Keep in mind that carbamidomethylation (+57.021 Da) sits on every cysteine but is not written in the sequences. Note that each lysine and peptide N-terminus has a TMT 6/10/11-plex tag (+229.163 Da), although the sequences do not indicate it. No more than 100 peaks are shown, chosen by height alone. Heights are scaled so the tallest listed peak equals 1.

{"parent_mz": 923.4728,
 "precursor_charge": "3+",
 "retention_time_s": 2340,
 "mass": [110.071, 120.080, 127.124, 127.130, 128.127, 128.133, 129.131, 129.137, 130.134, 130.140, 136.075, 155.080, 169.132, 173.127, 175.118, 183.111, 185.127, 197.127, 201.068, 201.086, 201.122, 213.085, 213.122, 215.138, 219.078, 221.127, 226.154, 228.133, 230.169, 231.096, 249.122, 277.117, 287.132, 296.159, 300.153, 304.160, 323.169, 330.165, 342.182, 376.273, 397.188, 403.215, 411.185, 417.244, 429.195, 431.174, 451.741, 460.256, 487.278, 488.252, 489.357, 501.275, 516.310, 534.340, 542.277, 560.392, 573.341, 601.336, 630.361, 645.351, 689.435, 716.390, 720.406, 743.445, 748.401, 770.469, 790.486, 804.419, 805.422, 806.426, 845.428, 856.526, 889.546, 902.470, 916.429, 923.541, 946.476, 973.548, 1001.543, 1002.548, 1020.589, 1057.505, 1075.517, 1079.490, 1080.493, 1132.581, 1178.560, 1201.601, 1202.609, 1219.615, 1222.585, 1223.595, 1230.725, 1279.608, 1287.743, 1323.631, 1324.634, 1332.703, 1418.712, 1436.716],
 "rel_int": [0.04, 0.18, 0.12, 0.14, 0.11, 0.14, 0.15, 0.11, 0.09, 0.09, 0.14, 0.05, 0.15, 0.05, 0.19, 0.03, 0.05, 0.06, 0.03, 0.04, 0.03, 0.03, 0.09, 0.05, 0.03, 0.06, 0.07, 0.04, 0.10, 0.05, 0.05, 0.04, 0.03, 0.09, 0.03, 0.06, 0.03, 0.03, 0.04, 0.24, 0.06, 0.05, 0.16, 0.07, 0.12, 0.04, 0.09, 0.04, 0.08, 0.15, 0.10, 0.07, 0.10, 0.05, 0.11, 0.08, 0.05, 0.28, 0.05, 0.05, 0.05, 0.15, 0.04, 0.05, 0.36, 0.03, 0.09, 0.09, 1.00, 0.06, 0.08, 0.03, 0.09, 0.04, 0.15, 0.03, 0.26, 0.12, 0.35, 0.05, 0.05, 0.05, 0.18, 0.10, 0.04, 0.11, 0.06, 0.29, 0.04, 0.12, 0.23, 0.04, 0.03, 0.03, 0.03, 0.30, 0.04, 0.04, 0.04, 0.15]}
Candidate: EEIFGPVMSILTFETEAEVLER
ID confidence: very strong
Calculated monoisotopic mass: 2767.4193 Da; Error: -8.2 ppm; Explained intensity: 73%; Backbone bonds with an ion: 20 of 21; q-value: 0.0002; Order taken from the database: E1-E2
Assigned peaks: 175.118 = y1; 304.160 = y2; 417.244 = y3; 516.310 = y4; 645.351 = y5; 716.390 = y6; 845.428 = y7; 946.476 = y8; 1075.517 = y9; 1222.585 = y10; 1323.631 = y11; 1436.716 = y12; 488.252 = b2; 601.336 = b3; 748.401 = b4; 805.422 = b5; 902.470 = b6; 1001.543 = b7; 1132.581 = b8; 1219.615 = b9; 1332.703 = b10; 287.132 = y2-17; 1057.505 = y9-18; 1418.712 = y12-18; 1201.601 = b9-18; 460.256 = a2; 573.341 = a3; 720.406 = a4; 973.548 = a7; 155.080 = int(GP); 169.132 = int(PV-28); 173.127 = int(SI-28); 183.111 = int(SI-18); 197.127 = int(PV); 201.068 = int(MS-18); 201.086 = int(EA); 201.122 = int(SI); 213.085 = int(ET-18); 215.138 = int(LT); 219.078 = int(MS); 221.127 = int(TF-28); 231.096 = int(ET); 249.122 = int(TF); 277.117 = int(FE); 300.153 = int(AEV); 429.195 = int(EAEV); 431.174 = int(ETEA); 120.080 = imm(F); 230.169 = cleaved tag; 127.124 = reporter ion; 127.130 = reporter ion; 128.127 = reporter ion; 128.133 = reporter ion; 129.131 = reporter ion; 129.137 = reporter ion; 130.134 = reporter ion; 130.140 = reporter ion; 806.426 = b5 iso1; 1002.548 = b7 iso1; 1202.609 = b9-18 iso1; 1223.595 = y10 iso1; 1324.634 = y11 iso1

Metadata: Digestion of the proteins employed trypsin. How were the ions fragmented? By HCD.